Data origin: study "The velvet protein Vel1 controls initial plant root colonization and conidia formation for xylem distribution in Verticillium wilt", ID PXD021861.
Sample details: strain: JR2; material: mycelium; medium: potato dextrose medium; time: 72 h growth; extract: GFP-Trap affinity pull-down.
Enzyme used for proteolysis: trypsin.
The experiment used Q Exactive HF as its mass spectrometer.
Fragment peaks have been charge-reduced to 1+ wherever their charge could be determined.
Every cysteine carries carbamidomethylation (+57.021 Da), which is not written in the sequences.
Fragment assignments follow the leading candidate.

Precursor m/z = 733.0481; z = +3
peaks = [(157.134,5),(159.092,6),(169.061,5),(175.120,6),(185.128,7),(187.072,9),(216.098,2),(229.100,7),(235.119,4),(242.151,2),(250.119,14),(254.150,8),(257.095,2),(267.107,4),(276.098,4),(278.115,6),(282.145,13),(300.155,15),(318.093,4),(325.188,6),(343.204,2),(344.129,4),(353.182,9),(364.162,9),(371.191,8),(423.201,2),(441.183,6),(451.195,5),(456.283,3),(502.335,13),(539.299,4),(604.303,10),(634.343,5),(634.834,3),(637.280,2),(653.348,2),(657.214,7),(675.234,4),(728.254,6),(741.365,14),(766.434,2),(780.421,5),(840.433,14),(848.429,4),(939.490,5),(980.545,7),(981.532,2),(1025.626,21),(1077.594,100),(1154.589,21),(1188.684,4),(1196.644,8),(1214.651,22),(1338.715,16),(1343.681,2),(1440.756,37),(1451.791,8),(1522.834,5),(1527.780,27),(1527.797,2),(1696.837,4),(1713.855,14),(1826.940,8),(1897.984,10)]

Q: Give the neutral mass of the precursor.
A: Applying (m/z − 1.00728) × 3 yields 2196.122 Da.

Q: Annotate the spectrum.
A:
ion	m/z
y1 +R	175.120
y4 +LTL	502.335
y6 +YD	780.421
y8 +SL	980.545
y9 +P	1077.594
y9²⁺	539.299
y10 +H	1214.651
y11 +E	1343.681
y12 +P	1440.756
y13 +S	1527.780
y14 +W	1713.855
y15 +L	1826.940
y16 +A	1897.984
b2 +EG	187.072
b3 +L	300.155
b4 +A	371.191
y10-H2O	1196.644
y14-NH3	1696.837
y14-H2O²⁺	848.429
b2-H2O	169.061
b3-H2O	282.145
b4-H2O	353.182
int LA-CO	157.134
int LA	185.128
int HP	235.119
int GLA	242.151
int EH	267.107
int PEH	364.162
int SPEH	451.195
imm. W	159.092

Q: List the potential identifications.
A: EGLALWSPEHPSLYDLTLR (99%)

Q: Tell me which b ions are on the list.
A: b2, b3 and b4.